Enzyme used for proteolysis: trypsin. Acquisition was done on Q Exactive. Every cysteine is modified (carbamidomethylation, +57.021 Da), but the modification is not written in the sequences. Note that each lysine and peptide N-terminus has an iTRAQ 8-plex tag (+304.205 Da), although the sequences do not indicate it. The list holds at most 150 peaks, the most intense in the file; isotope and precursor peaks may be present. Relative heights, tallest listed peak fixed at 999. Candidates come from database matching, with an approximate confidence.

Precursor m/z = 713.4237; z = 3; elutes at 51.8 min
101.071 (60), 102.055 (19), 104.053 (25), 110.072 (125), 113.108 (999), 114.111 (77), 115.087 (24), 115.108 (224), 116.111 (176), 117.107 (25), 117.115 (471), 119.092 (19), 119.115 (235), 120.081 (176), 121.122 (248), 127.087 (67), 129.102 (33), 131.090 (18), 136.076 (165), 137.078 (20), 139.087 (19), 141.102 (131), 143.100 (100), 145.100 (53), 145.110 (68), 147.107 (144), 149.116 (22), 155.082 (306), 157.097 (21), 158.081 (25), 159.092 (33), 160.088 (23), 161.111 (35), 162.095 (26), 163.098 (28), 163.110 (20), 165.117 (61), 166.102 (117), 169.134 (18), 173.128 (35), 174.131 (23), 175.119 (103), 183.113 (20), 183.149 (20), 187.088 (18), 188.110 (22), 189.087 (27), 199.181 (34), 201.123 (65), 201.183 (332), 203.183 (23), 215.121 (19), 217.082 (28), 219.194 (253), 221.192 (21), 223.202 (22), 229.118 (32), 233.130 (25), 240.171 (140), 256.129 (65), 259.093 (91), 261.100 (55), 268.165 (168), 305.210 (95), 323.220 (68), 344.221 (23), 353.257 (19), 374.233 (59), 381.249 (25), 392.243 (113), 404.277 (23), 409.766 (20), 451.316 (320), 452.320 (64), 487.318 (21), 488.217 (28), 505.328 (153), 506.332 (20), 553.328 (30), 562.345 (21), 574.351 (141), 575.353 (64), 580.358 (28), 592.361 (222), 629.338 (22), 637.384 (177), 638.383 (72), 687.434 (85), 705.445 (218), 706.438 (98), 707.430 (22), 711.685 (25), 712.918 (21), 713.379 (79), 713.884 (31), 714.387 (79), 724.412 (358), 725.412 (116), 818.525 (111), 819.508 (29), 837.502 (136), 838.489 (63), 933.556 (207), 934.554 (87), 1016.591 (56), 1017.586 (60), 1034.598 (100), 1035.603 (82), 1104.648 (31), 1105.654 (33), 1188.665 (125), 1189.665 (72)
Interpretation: SISIIDTPGILSGEK
Estimated confidence: almost certain, 99%
PTMs: only the fixed ones
Precursor mass error: +1.7 ppm
Matched intensity: 59%
Bonds covered: 13 of 14
Observed mass: 2137.249 Da
Cleavage: one end was not made by the enzyme
Fragment assignments:
ion	m/z
y1 +K	451.316
y2 +E	580.358
y3 +G	637.384
y4 +S	724.412
y5 +L	837.502
y8 +PGI	1104.648
b1 +S	392.243
b2 +I	505.328
b3 +S	592.361
b4 +I	705.445
b5 +I	818.525
b6 +D	933.556
b7 +T	1034.598
b9 +PG	1188.665
y2-H2O	562.345
b2-H2O	487.318
b3-H2O	574.351
b4-H2O	687.434
b7-H2O	1016.591
internal TPG	256.129
internal PGI	268.165
internal PGIL	381.249
immonium E	102.055
intact tag	305.210
tag reporter	113.108
tag reporter	114.111
tag reporter	115.108
tag reporter	116.111
tag reporter	117.107
tag reporter	117.115
tag reporter	119.115
tag reporter	121.122
y1 13C	452.320
b2 13C	506.332
b3-H2O 13C	575.353
y3 13C	638.383
y4 13C	725.412
b6 13C	934.554
b7 13C	1035.603
y8 13C	1105.654
b9 13C	1189.665